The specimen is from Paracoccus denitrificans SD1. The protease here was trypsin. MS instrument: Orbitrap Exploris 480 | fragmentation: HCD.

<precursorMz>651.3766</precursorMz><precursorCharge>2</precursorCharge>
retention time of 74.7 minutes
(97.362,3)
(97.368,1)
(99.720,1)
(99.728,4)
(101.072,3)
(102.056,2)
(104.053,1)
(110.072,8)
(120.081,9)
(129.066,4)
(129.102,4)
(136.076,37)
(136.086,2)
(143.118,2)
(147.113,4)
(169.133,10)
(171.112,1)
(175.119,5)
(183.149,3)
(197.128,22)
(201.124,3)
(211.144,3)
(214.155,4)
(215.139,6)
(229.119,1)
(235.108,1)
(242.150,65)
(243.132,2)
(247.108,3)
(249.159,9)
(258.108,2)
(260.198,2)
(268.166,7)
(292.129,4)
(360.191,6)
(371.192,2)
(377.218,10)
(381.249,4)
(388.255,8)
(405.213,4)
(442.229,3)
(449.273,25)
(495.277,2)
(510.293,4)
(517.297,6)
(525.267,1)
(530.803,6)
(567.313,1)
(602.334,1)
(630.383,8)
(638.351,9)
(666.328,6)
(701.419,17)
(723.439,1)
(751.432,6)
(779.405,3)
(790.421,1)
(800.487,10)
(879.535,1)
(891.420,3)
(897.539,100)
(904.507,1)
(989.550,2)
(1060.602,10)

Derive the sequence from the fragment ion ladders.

Converting the precursor at m/z 651.3766 (2+) to neutral mass gives 1300.739 Da.

y series (read from the C-terminus; start 19.018, water plus a proton):
y1 147.113: +128.095 = K
y2 260.198: +113.085 = L/I
y? 388.255: +128.057 = possibly Q, or A + G
y? 517.297: +129.042 = E
y? 630.383: +113.086 = L/I
y? 701.419: +71.036 = A
y? 800.487: +99.068 = V
y? 897.539: +97.052 = P
y? 1060.602: +163.063 = Y
Last y ion to whole peptide (MH+): 241.14 = possibly L/I + Q

In the b series, reading runs from the N-terminus and begins at a proton (1.007):
b? 129.066: +128.059 = possibly Q, or A + G
b? 242.150: +113.084 = L/I
b? 405.213: +163.063 = Y

That gives [128.059 Da]LYPVALE[128.057 Da]LK; these steps do not settle the rest. Mass does not tell L from I, so L stands for either.

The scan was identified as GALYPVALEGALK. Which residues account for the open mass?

- GA: calculated 128.059, observed 128.059
- GA: calculated 128.059, observed 128.057
The whole peptide comes to 1300.739 Da, against 1300.739 measured.

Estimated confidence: firm
Ion assignments: 101.072 = a2; 102.056 = imm E; 129.066 = b2; 129.102 = y1-H2O; 136.076 = imm Y; 143.118 = internal-VA-CO; 147.113 = y1; 169.133 = internal-PV-CO; 171.112 = internal-VA; 197.128 = internal-PV; 214.155 = a3; 215.139 = internal-LE-CO; 242.150 = b3; 243.132 = internal-LE; 258.108 = internal-EGA; 260.198 = y2; 268.166 = internal-PVA; 360.191 = internal-YPV; 371.192 = internal-ALEG; 377.218 = a4; 381.249 = internal-PVAL; 388.255 = y4; 405.213 = b4; 449.273 = y9^2; 510.293 = internal-PVALE; 517.297 = y5; 530.803 = y10^2; 567.313 = internal-PVALEG; 630.383 = y6; 701.419 = y7; 800.487 = y8; 879.535 = y9-H2O; 897.539 = y9; 1060.602 = y10